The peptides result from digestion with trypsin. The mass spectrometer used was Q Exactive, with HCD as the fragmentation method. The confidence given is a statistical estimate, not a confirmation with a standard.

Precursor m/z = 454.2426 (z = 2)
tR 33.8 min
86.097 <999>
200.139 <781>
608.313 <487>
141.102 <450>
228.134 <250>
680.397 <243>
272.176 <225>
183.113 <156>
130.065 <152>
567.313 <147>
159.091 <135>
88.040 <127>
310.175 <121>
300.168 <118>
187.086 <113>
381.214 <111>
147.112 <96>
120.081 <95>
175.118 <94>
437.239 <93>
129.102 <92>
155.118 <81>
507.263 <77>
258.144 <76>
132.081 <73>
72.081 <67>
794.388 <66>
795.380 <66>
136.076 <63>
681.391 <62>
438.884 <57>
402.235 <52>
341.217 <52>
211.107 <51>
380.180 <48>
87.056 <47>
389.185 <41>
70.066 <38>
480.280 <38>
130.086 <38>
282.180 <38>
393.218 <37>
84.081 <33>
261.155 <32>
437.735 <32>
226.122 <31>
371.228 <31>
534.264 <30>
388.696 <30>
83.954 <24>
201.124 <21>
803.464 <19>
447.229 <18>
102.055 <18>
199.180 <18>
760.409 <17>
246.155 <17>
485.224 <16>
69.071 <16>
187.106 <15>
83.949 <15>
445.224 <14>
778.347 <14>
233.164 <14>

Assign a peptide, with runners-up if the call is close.
1. LWTNFAR - near certain, 99%

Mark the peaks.
86.097 (imm. L/I), 608.313 (y5), 272.176 (a2), 159.091 (imm. W), 300.168 (b2), 120.081 (imm. F), 175.118 (y1), 507.263 (y4), 794.388 (y6), 87.056 (imm. N), 389.185 (y6-NH3++), 393.218 (y3), 388.696 (y6-H2O++), 246.155 (y2)

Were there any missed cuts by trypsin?
Count: 0.